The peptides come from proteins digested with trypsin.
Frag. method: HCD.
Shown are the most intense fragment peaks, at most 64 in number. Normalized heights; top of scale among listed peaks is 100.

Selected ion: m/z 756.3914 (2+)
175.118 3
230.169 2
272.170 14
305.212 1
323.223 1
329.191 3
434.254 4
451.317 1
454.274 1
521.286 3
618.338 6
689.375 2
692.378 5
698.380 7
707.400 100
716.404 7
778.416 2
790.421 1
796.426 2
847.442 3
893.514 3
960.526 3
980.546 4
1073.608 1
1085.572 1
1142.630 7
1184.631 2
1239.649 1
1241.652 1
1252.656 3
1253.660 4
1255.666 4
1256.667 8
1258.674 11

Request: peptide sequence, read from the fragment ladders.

Precursor m/z 756.3914, charge 2+, neutral mass 1510.768 Da.

b ions: N-terminus first, starting mass one proton (1.007):
b1 434.254: +433.247 = E with the terminal +304.21
b2 521.286: +87.032 = S
b3 618.338: +97.052 = P
b4 689.375: +71.037 = A
b5 790.421: +101.046 = T
b6 847.442: +57.021 = G
b7 960.526: +113.084 = L/I
b8 1073.608: +113.082 = L/I
Step from the final b ion to the whole peptide (MH+ - H2O): 420.16 = a gap, not read here

Sequence with mass gaps: (+304.21)-ESPATGLL[420.16 Da]. Any L could be I.

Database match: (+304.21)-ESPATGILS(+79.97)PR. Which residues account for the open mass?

S(+79.97)PR weighs 420.152, for the gap of 420.16.
Peptide mass: 1510.772 Da (calculated).

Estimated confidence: very high
Fragment assignments:
mz,ion
175.118,y1
272.170,y2
434.254,b1
521.286,b2
618.338,b3
689.375,b4
790.421,b5
847.442,b6
960.526,b7
1073.608,b8
454.274,y4-H3PO4
893.514,y9-H3PO4
980.546,y10-H3PO4
1142.630,b9-H3PO4
707.400,precursor-H3PO4(2+)
305.212,intact tag